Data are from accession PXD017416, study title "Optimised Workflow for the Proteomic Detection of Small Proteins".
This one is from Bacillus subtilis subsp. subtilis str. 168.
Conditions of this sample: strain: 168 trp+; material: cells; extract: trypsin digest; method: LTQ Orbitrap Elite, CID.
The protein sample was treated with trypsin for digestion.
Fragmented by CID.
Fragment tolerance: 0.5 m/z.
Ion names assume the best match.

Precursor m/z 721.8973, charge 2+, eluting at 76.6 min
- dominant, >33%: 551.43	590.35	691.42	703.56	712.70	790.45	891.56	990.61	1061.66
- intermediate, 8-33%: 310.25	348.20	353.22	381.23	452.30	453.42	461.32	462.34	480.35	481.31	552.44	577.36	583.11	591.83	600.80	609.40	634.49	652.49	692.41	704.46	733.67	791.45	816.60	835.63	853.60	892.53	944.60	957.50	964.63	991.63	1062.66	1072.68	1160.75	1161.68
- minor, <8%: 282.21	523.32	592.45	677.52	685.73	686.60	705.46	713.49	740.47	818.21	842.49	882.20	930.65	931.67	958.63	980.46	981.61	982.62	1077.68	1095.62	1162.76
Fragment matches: 348.20: y3, 461.32: y4, 590.35: y5, 703.56: y6, 816.60: y7, 944.60: y8, 1072.68: y9, 600.80: y10^2+, 740.47: b6, 853.60: b7, 982.62: b8, 1095.62: b9, 353.22: b3-H2O, 481.31: b4-H2O, 609.40: b5-H2O, 964.63: b8-H2O, 1077.68: b9-H2O, 712.70: p-H2O^2+, 704.46: y6 isotope
Best match: ELQQQIIELNSK [firm]
Monoisotopic mass: 1441.7777 Da
Precursor error: +1.7 ppm
Taxon: Bacillus subtilis
Precursor neutral mass: 1441.780 Da
Order not fixed by the main ion series: E1-L2, N10-K12